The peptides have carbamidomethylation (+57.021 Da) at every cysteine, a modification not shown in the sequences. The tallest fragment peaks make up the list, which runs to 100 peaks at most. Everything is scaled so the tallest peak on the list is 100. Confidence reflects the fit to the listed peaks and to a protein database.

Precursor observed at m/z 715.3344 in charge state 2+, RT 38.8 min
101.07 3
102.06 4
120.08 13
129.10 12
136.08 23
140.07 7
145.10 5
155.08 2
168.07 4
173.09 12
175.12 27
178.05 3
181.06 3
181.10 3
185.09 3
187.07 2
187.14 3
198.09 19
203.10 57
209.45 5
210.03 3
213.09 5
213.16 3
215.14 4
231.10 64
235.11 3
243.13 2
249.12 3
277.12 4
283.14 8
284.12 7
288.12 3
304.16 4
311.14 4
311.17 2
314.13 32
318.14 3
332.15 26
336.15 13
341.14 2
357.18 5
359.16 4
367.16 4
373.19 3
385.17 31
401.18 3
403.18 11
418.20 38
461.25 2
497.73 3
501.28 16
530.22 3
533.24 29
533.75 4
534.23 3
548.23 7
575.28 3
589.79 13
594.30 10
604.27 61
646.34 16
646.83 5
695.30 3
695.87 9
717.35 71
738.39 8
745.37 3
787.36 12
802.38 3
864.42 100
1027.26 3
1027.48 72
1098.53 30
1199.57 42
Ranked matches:
1. TETAYFLADNER: high, 99%
Mods: none
Monoisotopic mass: 1428.6521 Da
Explained intensity: 77%
Backbone bonds with an ion: 10 of 11
Precursor neutral mass: 1428.654 Da
Stretches of unproven order: T1-E2
Fragment ions:
864.42 → y7
1027.48 → y8
717.35 → y6
231.10 → b2
604.27 → y5
203.10 → a2
1199.57 → y10
418.20 → y3
314.13 → b3-H2O
385.17 → b4-H2O
1098.53 → y9
533.24 → y4
175.12 → y1
332.15 → b3
136.08 → Imm-Y
336.15 → internal TAY
120.08 → Imm-F
173.09 → internal TA
403.18 → b4
283.14 → internal YF-CO
548.23 → b5-H2O
145.10 → internal TA-CO
213.09 → b2-H2O
311.14 → internal YF
304.16 → y2
102.06 → Imm-E
318.14 → internal TAY-H2O
401.18 → y3-NH3
695.30 → b6-H2O
235.11 → internal AY
155.08 → internal TA-H2O
187.07 → internal AD

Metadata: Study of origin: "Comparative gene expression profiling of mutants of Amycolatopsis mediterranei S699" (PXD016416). The material is from Amycolatopsis mediterranei S699. Recorded for this sample: material: cells. Proteins were cut into peptides with trypsin. Acquisition was done on Q Exactive.